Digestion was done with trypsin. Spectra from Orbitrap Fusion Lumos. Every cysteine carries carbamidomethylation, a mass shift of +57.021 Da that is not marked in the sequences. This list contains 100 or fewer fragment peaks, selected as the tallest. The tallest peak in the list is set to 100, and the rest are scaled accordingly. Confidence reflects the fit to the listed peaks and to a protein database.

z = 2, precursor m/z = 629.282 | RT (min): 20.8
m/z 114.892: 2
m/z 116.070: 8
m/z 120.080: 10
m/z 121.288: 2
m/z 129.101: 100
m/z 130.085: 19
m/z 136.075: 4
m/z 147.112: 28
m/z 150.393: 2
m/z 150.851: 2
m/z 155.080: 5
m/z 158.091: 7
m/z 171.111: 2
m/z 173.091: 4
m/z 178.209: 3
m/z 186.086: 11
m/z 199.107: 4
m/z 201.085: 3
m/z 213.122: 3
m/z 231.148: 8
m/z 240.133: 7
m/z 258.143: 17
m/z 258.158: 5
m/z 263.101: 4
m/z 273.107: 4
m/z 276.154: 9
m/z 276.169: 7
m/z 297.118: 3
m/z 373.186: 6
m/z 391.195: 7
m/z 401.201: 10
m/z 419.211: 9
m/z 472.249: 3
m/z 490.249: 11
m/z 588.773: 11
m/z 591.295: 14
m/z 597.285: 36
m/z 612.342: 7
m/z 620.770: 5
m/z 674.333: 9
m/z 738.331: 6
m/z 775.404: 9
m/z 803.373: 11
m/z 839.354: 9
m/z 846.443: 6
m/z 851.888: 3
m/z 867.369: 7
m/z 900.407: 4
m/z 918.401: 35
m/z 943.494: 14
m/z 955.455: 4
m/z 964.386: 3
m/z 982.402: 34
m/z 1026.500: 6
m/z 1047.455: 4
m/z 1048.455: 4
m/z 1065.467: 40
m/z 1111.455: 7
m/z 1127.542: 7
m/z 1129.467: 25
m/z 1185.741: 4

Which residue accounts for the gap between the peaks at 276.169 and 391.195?
The difference is 115.026, which corresponds to aspartate (D), residue mass 115.027.

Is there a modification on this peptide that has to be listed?
Yes, the following: oxidation on M5 and methylation on E8.

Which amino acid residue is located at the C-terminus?
The residue is lysine (K).

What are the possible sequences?
1. KFDEM[+15.9949]TAE[+14.0157]EK, probability 90%

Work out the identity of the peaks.
147.112 y1 +K | 276.154 y2 +E | 419.211 y3 +E[+14.0157] | 490.249 y4 +A | 591.295 y5 +T | 738.331 y6 +M[+15.9949] | 867.369 y7 +E | 1129.467 y9 +FD | 276.169 b2 +KF | 391.195 b3 +D | 839.354 b7 | 1111.455 b9 +E[+14.0157]E | 129.101 y1-18 | 130.085 y1-17 | 258.143 y2-18 | 401.201 y3-18 | 674.333 y6-64 | 803.373 y7-64 | 918.401 y8-64 | 964.386 y8-18 | 1065.467 y9-64 | 258.158 b2-18 | 373.186 b3-18 | 1047.455 b9-64 | 597.285 parent-64^2+ | 620.770 parent-17^2+ | 120.080 imm F | 1048.455 b9-64 iso1